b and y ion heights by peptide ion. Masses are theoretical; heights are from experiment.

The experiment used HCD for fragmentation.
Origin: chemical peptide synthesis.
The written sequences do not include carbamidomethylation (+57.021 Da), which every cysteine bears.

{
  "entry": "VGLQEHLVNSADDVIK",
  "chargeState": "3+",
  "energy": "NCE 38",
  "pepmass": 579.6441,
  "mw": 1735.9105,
  "peak_mz": [147.113, 157.097, 260.197, 270.181, 332.674, 359.265, 474.292, 539.288, 589.319, 605.825, 660.356, 664.341, 670.346, 747.388, 777.425, 790.918, 819.428, 861.431, 876.494, 960.500, 1073.584, 1210.643, 1339.685, 1378.660],
  "ab": [100, 42, 68, 8, 5, 26, 26, 4, 18, 18, 27, 40, 4, 33, 48, 7, 24, 48, 8, 48, 23, 11, 6, 12],
  "assignment": ["y1", "b2", "y2", "b3", "b6++", "y3", "y4", "b10++", "y5", "y11++", "y6", "b6", "y12++", "y7", "b7", "y14++", "y15++", "y8", "b8", "y9", "y10", "y11", "y12", "b13"]
}

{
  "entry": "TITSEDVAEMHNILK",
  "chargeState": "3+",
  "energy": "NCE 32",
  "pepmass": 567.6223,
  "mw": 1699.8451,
  "peak_mz": [147.113, 187.144, 215.139, 260.197, 316.187, 373.281, 378.215, 478.255, 487.324, 527.789, 585.303, 624.383, 649.824, 693.340, 743.864, 755.423, 884.466, 955.503, 1054.571, 1169.598, 1298.641, 1385.673],
  "ab": [8, 100, 17, 5, 2, 2, 1, 2, 4, 3, 3, 6, 4, 7, 15, 7, 8, 18, 4, 4, 2, 1],
  "assignment": ["y1", "y3++", "b2", "y2", "b3", "y3", "y6++", "y8++", "y4", "y9++", "y10++", "y5", "y11++", "y12++", "y13++", "y6", "y7", "y8", "y9", "y10", "y11", "y12"]
}

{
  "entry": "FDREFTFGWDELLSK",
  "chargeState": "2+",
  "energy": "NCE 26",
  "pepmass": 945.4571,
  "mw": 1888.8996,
  "peak_mz": [147.113, 234.145, 347.229, 419.204, 460.313, 589.356, 651.283, 695.315, 704.383, 715.804, 772.346, 796.362, 814.409, 828.888, 872.404, 943.431, 947.483, 1000.452, 1094.552, 1186.532, 1195.599, 1301.559, 1430.601, 1543.685, 1656.769, 1743.801],
  "ab": [26, 100, 38, 7, 23, 40, 27, 6, 15, 50, 29, 15, 92, 8, 13, 26, 17, 9, 15, 18, 8, 39, 45, 24, 39, 11],
  "assignment": ["y1", "y2", "y3", "b3", "y4", "y5", "b10++", "b5", "y6", "b11++", "b12++", "b6", "y13++", "b13++", "b14++", "b7", "y8", "b8", "y9", "b9", "y10", "b10", "b11", "b12", "b13", "b14"]
}

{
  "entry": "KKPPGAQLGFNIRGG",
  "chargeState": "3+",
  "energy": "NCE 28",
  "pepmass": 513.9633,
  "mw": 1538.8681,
  "peak_mz": [129.102, 133.061, 226.155, 257.197, 258.648, 289.162, 290.184, 332.182, 354.214, 360.693, 402.246, 410.756, 417.235, 439.266, 481.264, 512.801, 516.289, 569.822, 579.361, 593.820, 626.364, 642.346, 663.357, 706.394, 707.420, 720.379, 820.504, 833.463, 877.525, 961.521, 1186.633],
  "ab": [23, 1, 1, 7, 1, 5, 7, 6, 18, 2, 21, 24, 8, 8, 2, 5, 28, 2, 6, 7, 1, 48, 26, 8, 15, 100, 3, 31, 2, 1, 1],
  "assignment": ["b2++", "y2", "b4++", "b2", "y5++", "y3", "b6++", "y6++", "b7++", "y7++", "y4", "b8++", "y8++", "b9++", "y9++", "b10++", "y5", "b11++", "b6", "y12++", "b12++", "y13++", "y6", "y14++", "b7", "y7", "b8", "y8", "b9", "y9", "y12"]
}

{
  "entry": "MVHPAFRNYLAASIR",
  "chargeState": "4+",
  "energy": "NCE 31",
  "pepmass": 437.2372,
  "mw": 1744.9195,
  "peak_mz": [175.119, 188.121, 223.640, 231.116, 259.158, 288.203, 318.497, 368.175, 372.852, 375.235, 420.221, 446.272, 460.258, 465.228, 477.242, 505.944, 517.309, 536.265, 558.774, 605.838, 615.316, 630.393, 641.357, 650.835, 689.883, 793.457, 907.500, 953.477, 1116.541],
  "ab": [28, 2, 2, 3, 1, 15, 1, 54, 3, 70, 2, 89, 2, 1, 36, 5, 100, 6, 71, 10, 17, 3, 8, 7, 71, 1, 2, 4, 3],
  "assignment": ["y1", "y3++", "y4++", "b2", "y5++", "y2", "b8+++", "b3", "b9+++", "y3", "b7++", "y4", "y12+++", "b4", "b8++", "y13+++", "y5", "b5", "b9++", "y10++", "b10++", "y6", "y11++", "b11++", "y12++", "y7", "y8", "b8", "b9"]
}